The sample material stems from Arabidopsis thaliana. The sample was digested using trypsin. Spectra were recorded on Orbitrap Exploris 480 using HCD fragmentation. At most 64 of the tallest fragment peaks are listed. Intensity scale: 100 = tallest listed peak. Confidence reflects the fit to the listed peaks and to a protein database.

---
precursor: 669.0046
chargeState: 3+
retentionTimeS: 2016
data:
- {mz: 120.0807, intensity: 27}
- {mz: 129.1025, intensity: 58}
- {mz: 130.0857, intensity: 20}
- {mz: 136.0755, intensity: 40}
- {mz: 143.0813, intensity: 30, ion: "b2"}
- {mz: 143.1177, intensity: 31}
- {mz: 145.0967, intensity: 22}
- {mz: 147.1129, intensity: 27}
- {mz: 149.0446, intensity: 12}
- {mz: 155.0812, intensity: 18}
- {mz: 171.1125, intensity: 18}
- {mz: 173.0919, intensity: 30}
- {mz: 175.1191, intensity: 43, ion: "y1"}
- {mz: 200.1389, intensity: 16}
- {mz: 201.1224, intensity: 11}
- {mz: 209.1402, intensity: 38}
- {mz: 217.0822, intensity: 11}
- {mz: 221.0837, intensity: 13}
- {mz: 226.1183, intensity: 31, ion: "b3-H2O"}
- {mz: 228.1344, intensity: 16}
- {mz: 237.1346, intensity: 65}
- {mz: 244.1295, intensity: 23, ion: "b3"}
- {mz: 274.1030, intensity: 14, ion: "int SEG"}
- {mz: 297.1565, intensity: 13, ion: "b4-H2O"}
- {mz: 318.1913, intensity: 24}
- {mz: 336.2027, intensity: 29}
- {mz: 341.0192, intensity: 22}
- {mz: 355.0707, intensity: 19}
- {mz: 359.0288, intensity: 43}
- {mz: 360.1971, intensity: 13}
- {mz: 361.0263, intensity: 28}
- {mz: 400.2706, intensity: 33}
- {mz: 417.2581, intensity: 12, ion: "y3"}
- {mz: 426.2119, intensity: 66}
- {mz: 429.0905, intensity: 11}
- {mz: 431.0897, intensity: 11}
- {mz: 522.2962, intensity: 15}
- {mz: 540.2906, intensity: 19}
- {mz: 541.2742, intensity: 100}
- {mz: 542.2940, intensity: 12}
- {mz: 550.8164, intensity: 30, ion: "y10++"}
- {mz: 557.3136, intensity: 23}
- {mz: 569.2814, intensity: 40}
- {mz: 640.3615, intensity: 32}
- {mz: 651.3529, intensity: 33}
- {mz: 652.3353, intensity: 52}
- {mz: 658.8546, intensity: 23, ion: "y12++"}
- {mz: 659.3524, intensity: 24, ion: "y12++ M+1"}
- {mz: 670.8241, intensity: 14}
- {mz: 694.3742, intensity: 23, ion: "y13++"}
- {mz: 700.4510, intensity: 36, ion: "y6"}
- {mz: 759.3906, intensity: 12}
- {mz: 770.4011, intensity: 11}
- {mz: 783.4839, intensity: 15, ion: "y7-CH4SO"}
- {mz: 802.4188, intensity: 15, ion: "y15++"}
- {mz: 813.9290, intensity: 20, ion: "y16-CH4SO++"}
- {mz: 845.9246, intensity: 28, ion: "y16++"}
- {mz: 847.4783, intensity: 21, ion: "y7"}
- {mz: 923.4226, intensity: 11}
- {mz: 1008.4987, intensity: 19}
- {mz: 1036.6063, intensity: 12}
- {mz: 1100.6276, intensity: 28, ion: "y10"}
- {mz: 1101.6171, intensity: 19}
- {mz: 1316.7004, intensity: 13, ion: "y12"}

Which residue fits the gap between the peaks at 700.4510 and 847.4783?
That is a gap of 147.0273, so it matches methionine (M) with oxidation (residue mass 147.0354).

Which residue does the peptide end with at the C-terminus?
It is arginine (R).

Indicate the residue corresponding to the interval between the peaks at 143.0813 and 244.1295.
The step is 101.0482; threonine (T) has residue mass 101.0477 and matches it.

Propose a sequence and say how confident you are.
AATASSEASEGPVM[+15.9949]GLINKR
Chance of being right: 99%